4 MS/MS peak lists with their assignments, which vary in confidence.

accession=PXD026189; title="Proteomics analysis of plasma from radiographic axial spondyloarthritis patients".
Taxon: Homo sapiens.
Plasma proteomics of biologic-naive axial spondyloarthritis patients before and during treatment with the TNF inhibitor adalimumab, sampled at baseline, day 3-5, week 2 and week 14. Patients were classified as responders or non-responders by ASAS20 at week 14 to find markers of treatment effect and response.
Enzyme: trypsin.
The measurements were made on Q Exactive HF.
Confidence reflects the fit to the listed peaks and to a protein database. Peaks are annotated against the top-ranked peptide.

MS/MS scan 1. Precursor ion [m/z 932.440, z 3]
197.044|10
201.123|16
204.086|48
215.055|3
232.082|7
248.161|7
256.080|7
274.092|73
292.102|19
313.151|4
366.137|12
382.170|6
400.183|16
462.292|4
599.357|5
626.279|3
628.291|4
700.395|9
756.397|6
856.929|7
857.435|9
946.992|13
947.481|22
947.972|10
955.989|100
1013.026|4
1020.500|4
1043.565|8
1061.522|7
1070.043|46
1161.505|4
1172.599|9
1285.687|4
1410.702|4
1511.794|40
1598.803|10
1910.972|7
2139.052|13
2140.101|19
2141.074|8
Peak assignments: 248.161 -> y2, 462.292 -> y4, 599.357 -> y5, 700.395 -> y6, 1043.565 -> y9, 1172.599 -> y10, 1285.687 -> y11, 1511.794 -> y13, 756.397 -> y13(2+), 1598.803 -> y14, 856.929 -> y15(2+), 1910.972 -> y17, 955.989 -> y17(2+), 628.291 -> b6, 946.992 -> y17-H2O(2+), 947.481 -> y17-NH3(2+), 201.123 -> a2, 204.086 -> oxonium HexNAc, 274.092 -> oxonium NeuAc-H2O, 292.102 -> oxonium NeuAc, 366.137 -> oxonium HexHexNAc, 1070.043 -> Y0(2+), 2139.052 -> Y0, 313.151 -> internal-PTN, 400.183 -> internal-PTNS, 626.279 -> internal-PTNSPE, 857.435 -> y15(2+) M+1
Ranking: {"DIPTNSPELEETLTHTITK plus O-linked sugar of composition HexNAc1Hex1NeuAc1 (+656.228 Da), site not determined": "probable"}

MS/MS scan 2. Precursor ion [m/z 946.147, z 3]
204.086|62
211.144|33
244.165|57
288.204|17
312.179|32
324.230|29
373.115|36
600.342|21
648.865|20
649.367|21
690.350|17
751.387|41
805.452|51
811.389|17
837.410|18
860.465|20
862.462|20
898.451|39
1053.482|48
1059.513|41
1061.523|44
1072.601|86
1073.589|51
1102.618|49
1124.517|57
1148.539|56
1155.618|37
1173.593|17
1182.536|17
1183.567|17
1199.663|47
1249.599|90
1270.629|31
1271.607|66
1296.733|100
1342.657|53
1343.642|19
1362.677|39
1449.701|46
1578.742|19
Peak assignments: no ion series assigned
Ranking: none found

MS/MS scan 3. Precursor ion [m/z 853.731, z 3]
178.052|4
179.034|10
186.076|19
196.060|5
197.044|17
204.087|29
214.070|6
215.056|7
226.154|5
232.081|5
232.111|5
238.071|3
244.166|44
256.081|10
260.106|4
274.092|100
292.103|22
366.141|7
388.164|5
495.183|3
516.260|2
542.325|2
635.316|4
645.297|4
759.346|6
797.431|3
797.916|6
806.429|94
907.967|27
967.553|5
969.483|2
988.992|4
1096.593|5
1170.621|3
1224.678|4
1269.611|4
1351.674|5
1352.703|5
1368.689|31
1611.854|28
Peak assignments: 244.166 -> y2, 542.325 -> y5, 967.553 -> y9, 1096.593 -> y10, 1224.678 -> y11, 260.106 -> b2, 388.164 -> b3, 516.260 -> b4, 645.297 -> b5, 759.346 -> b6, 969.483 -> b8, 1269.611 -> b11, 635.316 -> b11(2+), 1368.689 -> b12, 226.154 -> y2-H2O, 1351.674 -> b12-NH3, 232.111 -> a2, 186.076 -> oxonium HexNAc-H2O, 204.087 -> oxonium HexNAc, 274.092 -> oxonium NeuAc-H2O, 292.103 -> oxonium NeuAc, 366.141 -> oxonium HexHexNAc, 806.429 -> Y0(2+), 907.967 -> Y1(2+), 1611.854 -> Y0
Ranking: {"C[+57.0215]VQKENPLT[+947.3230]QAVPK": "probable"}
Chemical formula: C105H175N23O48S | Theoretical neutral mass: 2558.1681 Da | Intensity explained: 84%

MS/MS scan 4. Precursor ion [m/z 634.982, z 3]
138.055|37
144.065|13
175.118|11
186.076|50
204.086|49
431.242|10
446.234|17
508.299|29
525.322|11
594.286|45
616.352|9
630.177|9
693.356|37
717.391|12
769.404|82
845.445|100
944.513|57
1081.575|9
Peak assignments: 175.118 -> y1, 446.234 -> y4, 717.391 -> y7, 845.445 -> y9, 944.513 -> y10, 1081.575 -> y11, 594.286 -> b5, 693.356 -> b6, 138.055 -> oxonium HexNAc fragment, 144.065 -> oxonium HexNAc fragment, 186.076 -> oxonium HexNAc-H2O, 204.086 -> oxonium HexNAc, 769.404 -> Y0(2+)
Ranking: {"VEDLHVGATVAPSSR and O-linked sugar of composition HexNAc1Hex1 (+365.132 Da), position not fixed by the fragments": "probable"}